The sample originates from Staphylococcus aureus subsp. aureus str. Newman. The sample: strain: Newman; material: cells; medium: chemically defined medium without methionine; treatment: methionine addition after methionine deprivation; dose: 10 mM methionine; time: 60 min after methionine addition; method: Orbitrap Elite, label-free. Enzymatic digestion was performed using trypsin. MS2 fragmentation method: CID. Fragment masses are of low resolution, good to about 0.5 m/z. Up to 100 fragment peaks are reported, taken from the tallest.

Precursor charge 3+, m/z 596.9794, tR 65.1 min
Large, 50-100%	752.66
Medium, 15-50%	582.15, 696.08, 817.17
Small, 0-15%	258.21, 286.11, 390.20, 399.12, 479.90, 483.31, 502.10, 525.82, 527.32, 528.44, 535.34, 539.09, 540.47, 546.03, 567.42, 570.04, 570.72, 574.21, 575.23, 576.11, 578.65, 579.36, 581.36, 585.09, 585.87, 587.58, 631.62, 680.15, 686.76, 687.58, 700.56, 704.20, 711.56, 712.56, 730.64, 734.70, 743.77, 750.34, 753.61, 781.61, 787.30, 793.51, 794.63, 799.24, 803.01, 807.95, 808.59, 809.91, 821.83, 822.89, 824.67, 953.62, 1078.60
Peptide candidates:
1. [Carbamidomethyl]-VELENGHEILAHVSGK (fair)
Precursor neutral mass: 1787.916 Da
Peak annotations: 711.56 is y(7) | 696.08 is y(13)++ | 752.66 is y(14)++ +L | 817.17 is y(15)++ +E | 286.11 is b(2) +[Carbamidomethyl]-VE | 399.12 is b(3) +L | 483.31 is b(8)++ | 581.36 is y(6)-NH3 | 686.76 is y(13)-H2O++ | 807.95 is y(15)-H2O++ | 258.21 is a(2) | 712.56 is y(7) isotope